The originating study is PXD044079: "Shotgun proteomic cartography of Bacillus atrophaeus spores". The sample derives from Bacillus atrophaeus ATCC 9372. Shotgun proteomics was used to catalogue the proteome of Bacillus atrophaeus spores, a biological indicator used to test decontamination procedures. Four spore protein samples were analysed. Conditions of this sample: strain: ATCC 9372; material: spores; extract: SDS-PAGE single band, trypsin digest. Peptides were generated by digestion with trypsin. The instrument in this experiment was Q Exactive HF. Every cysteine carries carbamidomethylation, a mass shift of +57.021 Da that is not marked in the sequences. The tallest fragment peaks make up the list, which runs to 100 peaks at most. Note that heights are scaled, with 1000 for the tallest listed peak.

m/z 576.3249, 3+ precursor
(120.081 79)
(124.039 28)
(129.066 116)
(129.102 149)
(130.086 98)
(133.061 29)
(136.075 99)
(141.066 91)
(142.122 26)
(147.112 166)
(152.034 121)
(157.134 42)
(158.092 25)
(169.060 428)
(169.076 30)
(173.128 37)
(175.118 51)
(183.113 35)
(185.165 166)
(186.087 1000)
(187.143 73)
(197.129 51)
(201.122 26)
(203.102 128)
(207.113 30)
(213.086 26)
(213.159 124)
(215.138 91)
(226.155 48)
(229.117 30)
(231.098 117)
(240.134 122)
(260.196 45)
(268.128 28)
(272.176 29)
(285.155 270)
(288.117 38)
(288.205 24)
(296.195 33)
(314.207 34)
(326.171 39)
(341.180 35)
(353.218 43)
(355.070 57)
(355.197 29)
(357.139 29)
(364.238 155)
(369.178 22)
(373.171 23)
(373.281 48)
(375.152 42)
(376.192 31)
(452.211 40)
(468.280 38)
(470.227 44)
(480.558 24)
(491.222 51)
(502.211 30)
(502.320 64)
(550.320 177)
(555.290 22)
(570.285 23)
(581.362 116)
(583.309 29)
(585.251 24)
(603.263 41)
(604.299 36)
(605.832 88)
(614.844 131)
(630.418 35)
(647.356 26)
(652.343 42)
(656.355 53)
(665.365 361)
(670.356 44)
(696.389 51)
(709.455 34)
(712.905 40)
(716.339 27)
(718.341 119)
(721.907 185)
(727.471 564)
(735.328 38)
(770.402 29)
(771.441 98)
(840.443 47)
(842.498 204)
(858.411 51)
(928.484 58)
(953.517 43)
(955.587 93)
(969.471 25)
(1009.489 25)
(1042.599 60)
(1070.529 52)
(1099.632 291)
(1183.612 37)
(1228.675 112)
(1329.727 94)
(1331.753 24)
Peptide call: GQVLTEGSIDPKELLK (0.99)
Mods: none | Formula: C76H131N19O26 | Calculated monoisotopic mass: 1725.9513 Da | Precursor mass error: +0.9 ppm | Share of listed intensity explained: 74% | Source protein: DNA-directed RNA polymerase subunit beta' (rpoC, A0ABM5M3F4) | Protein positions: 1021-1036 | Organism: Bacillus atrophaeus
Marked peaks: 129.102: y1-H2O+; 130.086: y1-NH3+; 147.112: y1+; 158.092: a2+; 169.060: b2-NH3+; 173.128: int(SI-CO); 183.113: int(SI-H2O); 185.165: int(VL-CO); 186.087: b2+; 187.143: y3++; 197.129: int(LT-H2O); 201.122: int(SI); 203.102: int(TE-CO); 213.086: int(DP); 213.159: int(VL); 215.138: int(LT); 226.155: int(PK); 229.117: int(ID); 231.098: int(TE); 260.196: y2+; 268.128: b3-NH3+; 285.155: b3+; 288.117: int(TEG); 296.195: int(VLT-H2O); 314.207: int(VLT); 326.171: int(IDP); 341.180: int(DPK); 355.197: int(PKE); 364.238: y6++; 373.171: int(GSID); 373.281: y3+; 375.152: int(TEGS); 468.280: int(PKEL); 470.227: int(DPKE); 502.320: y4+; 550.320: y10++; 581.362: int(PKELL); 605.832: y11-H2O++; 614.844: y11++; 630.418: y5+; 656.355: y12-H2O++; 665.365: y12++; 709.455: y6-H2O+; 712.905: y13-H2O++; 721.907: y13++; 727.471: y6+; 771.441: y14++; 842.498: y7+; 955.587: y8+; 1099.632: y10+; 1228.675: y11+; 1329.727: y12+